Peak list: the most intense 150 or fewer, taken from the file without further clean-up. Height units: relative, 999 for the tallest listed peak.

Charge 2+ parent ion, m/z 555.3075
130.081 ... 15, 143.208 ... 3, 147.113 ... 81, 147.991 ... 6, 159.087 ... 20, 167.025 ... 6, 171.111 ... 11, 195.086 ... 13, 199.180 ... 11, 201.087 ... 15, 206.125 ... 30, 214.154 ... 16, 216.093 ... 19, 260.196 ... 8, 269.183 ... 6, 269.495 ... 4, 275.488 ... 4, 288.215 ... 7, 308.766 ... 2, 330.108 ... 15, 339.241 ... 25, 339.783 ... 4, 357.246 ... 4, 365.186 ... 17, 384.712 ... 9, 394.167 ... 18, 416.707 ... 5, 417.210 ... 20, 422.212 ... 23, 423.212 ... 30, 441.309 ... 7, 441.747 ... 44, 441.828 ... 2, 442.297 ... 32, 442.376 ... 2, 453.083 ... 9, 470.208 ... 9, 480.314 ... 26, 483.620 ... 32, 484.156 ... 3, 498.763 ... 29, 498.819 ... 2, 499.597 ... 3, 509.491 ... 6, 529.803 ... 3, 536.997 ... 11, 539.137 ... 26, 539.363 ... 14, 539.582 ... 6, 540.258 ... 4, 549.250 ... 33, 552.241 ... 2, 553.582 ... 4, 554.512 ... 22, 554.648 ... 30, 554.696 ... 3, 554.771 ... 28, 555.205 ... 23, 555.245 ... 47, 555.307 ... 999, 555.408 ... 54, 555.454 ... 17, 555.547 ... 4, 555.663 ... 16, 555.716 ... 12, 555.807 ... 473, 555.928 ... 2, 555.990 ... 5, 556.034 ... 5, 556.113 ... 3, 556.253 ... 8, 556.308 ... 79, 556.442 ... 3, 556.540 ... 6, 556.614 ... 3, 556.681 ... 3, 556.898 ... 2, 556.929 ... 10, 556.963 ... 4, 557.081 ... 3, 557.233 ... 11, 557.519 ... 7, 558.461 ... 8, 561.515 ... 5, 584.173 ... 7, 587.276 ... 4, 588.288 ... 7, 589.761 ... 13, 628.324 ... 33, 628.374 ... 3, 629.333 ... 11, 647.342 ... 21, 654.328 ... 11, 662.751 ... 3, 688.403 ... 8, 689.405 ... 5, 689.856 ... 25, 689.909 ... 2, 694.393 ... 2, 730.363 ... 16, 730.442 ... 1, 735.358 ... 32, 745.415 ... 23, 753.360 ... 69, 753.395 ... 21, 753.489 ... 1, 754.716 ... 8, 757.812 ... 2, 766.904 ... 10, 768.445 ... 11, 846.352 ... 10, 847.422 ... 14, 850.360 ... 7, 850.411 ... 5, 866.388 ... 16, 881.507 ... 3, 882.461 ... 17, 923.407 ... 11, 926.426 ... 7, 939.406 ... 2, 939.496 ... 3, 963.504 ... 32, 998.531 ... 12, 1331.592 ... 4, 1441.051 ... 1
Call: LGGHGPSFPLK - very high, 99%
Modified residues: none
Precursor mass error: -2.2 ppm
Matched intensity: 45%
Backbone bonds with an ion: 8 of 10
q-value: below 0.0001
Taxon: Homo sapiens
Precursor neutral mass: 1108.600 Da
Matched peaks:
147.113,y(1)
260.196,y(2)
357.246,y(3)
688.403,y(6)
745.415,y(7)
882.461,y(8)
441.747,y(8) 2+
939.496,y(9)
498.763,y(10) 2+
171.111,b(2)
365.186,b(4)
422.212,b(5)
753.360,b(8)
850.411,b(9)
963.504,b(10)
588.288,b(7)-H2O
735.358,b(8)-H2O
416.707,b(9)-H2O 2+
555.307,precursor 2+
689.405,y(6) 13C

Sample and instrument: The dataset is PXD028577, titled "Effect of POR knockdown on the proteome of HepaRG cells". Biological source: Homo sapiens. Proteomic effects of CRISPR/Cas9-mediated POR knockdown in the human hepatic cell line HepaRG were studied. Two independent POR knockdown lines were compared with a vector control line using label-free LC-MS/MS, with three biological replicates each. Digestion enzyme: trypsin. Instrument for these spectra: 6550 iFunnel Q-TOF LC/MS.